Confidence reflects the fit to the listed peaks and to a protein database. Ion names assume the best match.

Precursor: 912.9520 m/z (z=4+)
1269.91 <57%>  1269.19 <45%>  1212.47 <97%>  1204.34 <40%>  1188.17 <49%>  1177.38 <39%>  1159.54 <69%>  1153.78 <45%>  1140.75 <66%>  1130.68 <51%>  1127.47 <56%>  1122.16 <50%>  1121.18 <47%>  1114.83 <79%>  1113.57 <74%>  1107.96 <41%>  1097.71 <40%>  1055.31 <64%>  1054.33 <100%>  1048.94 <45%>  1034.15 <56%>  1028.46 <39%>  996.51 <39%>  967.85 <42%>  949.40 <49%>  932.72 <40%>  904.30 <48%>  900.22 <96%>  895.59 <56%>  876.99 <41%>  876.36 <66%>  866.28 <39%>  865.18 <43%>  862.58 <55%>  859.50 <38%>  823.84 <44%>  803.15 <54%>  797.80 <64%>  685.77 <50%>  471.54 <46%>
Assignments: 1113.57 y9+, 996.51 y17++, 1054.33 y18++ +D, 1204.34 y21++ +QTA, 1127.47 b22++, 1212.47 b24++ +VA
Matches:
* DGANIDSIAAQSVQTADLQRPTVAISM(+15.99)NNTDFLR, high
PTMs: oxidation on M27; Elemental formula: C152H250N46O56S; Calculated monoisotopic mass: 3647.7850 Da; Backbone bonds with an ion: 6 of 33

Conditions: Species in the dataset: Bathymodiolus thermophilus and Bathymodiolus azoricus. The sample: material: gill tissue. Proteins were subjected to digestion with trypsin. MS2 resolution: low (0.5 m/z tolerance).